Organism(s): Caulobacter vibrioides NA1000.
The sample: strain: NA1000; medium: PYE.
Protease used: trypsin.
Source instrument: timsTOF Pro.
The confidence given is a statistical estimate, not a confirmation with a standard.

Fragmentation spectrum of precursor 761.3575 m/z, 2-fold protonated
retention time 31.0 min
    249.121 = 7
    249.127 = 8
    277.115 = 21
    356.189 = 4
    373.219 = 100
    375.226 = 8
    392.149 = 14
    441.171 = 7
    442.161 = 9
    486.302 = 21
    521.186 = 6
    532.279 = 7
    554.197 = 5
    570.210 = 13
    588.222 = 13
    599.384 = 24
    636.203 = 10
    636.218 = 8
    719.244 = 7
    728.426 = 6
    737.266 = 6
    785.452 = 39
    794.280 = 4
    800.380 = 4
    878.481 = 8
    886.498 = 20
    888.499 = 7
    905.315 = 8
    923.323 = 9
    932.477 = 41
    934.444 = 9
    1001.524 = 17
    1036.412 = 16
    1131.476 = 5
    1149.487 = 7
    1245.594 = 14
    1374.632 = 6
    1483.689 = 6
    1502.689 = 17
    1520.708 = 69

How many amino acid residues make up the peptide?
Its length is 13 residues.

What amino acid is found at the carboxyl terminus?
R (arginine).

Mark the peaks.
y3+ +PTR (373.219); y4+ +I (486.302); y5+ +I (599.384); y6+ +E (728.426); y7+ +G (785.452); y8+ +T (886.498); y9+ +D (1001.524); y11+ +DE (1245.594); y12+ +E (1374.632); b2+ +FE (277.115); b3+ +D (392.149); b4+ +E (521.186); b5+ +D (636.218); b6+ +T (737.266); b7+ +G (794.280); b8+ +E (923.323); b9+ +I (1036.412); b10+ +I (1149.487); y3-NH3+ (356.189); b6-H2O+ (719.244); b8-H2O+ (905.315); b10-H2O+ (1131.476); a2+ (249.121)

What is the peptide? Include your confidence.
{"FEDEDTGEIIPTR": "very high, 99%"}

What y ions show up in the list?
y3, y4, y5, y6, y7, y8, y9, y11 and y12.